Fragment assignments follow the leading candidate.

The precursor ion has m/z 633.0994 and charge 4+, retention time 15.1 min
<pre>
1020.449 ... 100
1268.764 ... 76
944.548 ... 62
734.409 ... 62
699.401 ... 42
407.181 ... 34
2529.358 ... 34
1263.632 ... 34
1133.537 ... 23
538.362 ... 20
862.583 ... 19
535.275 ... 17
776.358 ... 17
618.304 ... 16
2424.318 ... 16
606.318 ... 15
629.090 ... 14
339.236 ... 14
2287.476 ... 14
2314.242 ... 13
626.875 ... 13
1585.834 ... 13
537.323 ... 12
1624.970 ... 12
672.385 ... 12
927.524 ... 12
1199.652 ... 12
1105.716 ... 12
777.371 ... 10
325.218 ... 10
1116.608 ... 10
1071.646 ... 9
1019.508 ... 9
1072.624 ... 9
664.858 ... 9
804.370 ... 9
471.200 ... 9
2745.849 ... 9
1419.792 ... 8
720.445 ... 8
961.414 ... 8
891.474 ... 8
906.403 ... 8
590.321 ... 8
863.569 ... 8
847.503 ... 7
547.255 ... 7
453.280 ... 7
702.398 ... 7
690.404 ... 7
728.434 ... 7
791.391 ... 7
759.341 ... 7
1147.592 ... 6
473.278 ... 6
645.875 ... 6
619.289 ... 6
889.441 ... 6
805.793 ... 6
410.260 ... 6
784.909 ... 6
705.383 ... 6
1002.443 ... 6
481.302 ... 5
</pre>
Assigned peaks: 325.218 (int KPV); 339.236 (int IKP); 407.181 (y(3)); 535.275 (y(4)); 538.362 (int PIKAK); 547.255 (b(4)); 606.318 (y(5)); 618.304 (b(5)); 690.404 (y(12)-NH3^2+); 734.409 (y(6)); 784.909 (b(13)-NH3^2+); 804.370 (b(6)); 805.793 (y(20)^3+); 847.503 (y(7)); 927.524 (y(8)-NH3); 944.548 (y(8)); 1002.443 (b(8)-H2O); 1020.449 (b(8)); 1072.624 (y(9)); 1133.537 (b(9)); 1199.652 (y(20)-NH3^2+); 1268.764 (y(11)); 1585.834 (b(13)); 1624.970 (y(14)); 2529.358 (p)
Top candidate: NEFRAWTDIKPVKPIKAKPQY - very strong, 99%
Calculated mass: 2528.3904 Da; Mass error: -8.6 ppm; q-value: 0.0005; Organism: Rattus norvegicus; Residues the ladder does not order: E2-R4, P11-V12, P19-Y21

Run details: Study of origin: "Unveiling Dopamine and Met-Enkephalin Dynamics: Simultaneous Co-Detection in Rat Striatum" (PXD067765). Sample from Rattus norvegicus. Was there a digestion step? No, the peptides were measured without protease treatment. The mass spectrometer used for acquisition was timsTOF Pro 2.